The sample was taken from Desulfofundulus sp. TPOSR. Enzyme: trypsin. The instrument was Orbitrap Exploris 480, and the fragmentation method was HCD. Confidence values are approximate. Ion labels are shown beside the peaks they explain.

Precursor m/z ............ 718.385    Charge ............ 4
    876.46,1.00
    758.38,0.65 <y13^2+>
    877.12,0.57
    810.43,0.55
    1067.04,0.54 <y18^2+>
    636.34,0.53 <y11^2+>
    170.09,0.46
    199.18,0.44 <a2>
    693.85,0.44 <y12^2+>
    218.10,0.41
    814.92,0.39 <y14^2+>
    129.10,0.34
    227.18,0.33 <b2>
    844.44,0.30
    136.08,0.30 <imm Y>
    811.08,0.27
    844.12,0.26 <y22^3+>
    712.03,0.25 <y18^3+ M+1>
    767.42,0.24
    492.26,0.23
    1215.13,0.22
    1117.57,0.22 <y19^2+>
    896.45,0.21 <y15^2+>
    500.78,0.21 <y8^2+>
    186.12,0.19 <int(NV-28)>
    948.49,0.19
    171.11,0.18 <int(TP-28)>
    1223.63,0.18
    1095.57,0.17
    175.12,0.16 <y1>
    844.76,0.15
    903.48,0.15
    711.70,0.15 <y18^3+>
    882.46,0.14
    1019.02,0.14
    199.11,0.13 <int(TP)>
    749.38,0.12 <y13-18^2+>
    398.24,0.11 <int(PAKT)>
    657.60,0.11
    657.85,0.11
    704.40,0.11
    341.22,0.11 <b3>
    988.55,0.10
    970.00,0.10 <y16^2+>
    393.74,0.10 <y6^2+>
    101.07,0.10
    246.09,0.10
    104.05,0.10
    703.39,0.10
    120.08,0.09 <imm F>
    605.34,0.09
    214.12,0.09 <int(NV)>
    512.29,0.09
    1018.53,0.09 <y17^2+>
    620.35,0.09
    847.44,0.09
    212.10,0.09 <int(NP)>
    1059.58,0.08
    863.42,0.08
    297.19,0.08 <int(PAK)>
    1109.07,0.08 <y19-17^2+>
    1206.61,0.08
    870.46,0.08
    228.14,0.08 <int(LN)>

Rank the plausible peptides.
ILNPAKTPPFYIEDGVDVDENVRLR
Match confidence: secure